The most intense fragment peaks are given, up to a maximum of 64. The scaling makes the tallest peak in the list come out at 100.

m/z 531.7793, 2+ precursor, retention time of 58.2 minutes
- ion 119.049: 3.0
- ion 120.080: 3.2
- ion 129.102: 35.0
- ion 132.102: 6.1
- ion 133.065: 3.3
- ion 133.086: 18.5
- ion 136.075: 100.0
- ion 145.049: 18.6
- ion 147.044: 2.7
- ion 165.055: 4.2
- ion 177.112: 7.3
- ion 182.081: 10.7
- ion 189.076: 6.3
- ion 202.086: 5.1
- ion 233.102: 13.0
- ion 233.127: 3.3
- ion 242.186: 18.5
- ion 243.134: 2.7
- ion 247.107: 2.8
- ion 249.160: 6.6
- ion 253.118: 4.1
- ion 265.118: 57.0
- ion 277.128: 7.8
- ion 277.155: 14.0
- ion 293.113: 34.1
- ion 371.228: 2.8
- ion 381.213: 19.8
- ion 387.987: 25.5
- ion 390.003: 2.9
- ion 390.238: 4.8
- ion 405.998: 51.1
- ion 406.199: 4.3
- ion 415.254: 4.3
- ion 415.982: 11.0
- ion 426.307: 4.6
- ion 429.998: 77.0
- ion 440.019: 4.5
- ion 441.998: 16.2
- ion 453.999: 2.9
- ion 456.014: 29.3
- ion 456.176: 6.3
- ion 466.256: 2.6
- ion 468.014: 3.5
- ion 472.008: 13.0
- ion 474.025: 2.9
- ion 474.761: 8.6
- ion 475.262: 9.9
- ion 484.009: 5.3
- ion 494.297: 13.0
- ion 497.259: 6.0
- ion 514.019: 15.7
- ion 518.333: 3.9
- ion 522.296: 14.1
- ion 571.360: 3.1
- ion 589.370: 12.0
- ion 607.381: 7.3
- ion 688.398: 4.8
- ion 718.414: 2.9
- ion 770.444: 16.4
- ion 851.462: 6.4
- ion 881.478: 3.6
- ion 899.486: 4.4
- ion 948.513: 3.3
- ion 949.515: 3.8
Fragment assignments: 182.081 is y_1 +Y; 253.118 is y_2 +A; 381.213 is y_3 +K; 494.297 is y_4 +L; 607.381 is y_5 +L; 770.444 is y_6 +Y; 899.486 is y_7 +E; 293.113 is b_2 +YE; 456.176 is b_3 +Y; 881.478 is b_7; 265.118 is a_2; 390.238 is internal YLL; 406.199 is internal EYL; 426.307 is internal LLKA; 518.333 is internal YLLK; 136.075 is imm. Y
Sequences that fit:
  YEYLLKAY (secure)
Chemical formula: C53H75N9O14 | Calculated mass: 1061.5433 Da | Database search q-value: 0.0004 | Organism: Homo sapiens

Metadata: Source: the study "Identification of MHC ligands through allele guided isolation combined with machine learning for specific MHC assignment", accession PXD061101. The sample material stems from Homo sapiens. The spectra come from peptides that were not subjected to protease digestion. Instrument: Q Exactive, HCD.